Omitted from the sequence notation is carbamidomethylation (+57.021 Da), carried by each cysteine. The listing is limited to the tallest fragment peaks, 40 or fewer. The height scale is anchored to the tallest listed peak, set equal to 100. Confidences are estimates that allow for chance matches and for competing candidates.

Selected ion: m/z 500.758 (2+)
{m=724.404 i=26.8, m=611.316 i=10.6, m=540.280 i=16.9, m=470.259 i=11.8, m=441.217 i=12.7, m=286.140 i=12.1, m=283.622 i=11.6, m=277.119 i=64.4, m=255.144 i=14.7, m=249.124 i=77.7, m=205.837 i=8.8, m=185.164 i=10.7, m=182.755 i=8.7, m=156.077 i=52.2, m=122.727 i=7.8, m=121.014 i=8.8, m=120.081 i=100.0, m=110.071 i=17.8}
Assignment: FELAVDAVH, 99%
Monoisotopic mass: 999.5025 Da
Share of listed intensity explained: 86%
Cleavages seen: 6 of 8
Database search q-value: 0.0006
Species: Homo sapiens
Measured neutral mass: 999.501 Da
Termini: one end was not made by the enzyme
Fragment ions:
110.071,immonium H
120.081,immonium F
156.077,y1
249.124,a2
255.144,y2
277.119,b2
286.140,int AVD
441.217,y4
540.280,y5
611.316,y6
724.404,y7

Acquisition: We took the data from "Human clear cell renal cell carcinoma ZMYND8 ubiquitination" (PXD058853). Sample origin: Homo sapiens. Recorded for this sample: strain: HEK293T; material: cell lysate immunoprecipitate; genotype: overexpression of tagged ZMYND8, ubiquitin and SPOP. Cleavage enzyme: trypsin. What were the spectra measured on? LTQ Orbitrap Elite. Multiply charged fragments may be listed at their singly charged m/z, since the data were charge-deconvoluted.